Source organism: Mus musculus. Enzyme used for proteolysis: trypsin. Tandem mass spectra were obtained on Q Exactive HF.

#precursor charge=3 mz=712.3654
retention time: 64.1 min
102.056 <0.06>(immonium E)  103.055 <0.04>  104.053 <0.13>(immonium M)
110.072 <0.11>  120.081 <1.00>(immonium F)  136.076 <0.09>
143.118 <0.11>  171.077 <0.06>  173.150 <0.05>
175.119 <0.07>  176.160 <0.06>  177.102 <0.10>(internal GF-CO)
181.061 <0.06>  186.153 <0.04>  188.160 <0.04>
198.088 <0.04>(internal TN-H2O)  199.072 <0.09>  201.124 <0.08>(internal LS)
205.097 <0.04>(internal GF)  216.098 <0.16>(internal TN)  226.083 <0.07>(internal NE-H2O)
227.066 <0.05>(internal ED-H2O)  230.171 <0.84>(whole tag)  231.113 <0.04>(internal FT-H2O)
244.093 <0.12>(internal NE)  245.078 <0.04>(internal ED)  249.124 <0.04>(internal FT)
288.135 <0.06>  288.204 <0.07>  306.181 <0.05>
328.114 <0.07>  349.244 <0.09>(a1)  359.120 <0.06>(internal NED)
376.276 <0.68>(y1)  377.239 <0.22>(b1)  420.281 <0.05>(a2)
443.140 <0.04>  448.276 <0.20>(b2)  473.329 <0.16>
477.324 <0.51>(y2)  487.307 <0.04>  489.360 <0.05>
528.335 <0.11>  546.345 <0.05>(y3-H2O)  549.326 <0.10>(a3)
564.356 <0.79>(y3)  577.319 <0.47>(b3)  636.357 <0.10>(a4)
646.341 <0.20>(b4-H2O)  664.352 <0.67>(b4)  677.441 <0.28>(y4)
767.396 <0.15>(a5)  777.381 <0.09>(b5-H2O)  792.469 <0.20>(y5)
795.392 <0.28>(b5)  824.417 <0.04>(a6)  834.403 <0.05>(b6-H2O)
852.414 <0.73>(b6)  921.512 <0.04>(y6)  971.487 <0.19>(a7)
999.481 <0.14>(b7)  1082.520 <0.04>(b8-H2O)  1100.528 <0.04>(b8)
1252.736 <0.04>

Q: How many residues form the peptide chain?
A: Residue count: 15.

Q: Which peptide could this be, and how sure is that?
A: [TMT6plex]-FAESMGFTNEDLSTK[TMT6plex]
Est. probability: 99%

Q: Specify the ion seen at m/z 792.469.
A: The peak at m/z 792.469 comes from y5, that is, the last 5 residues (DLSTK), charge 1+.

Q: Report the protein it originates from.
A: N(4)-(beta-N-acetylglucosaminyl)-L-asparaginase (Aga, Q64191), residues 135 to 149.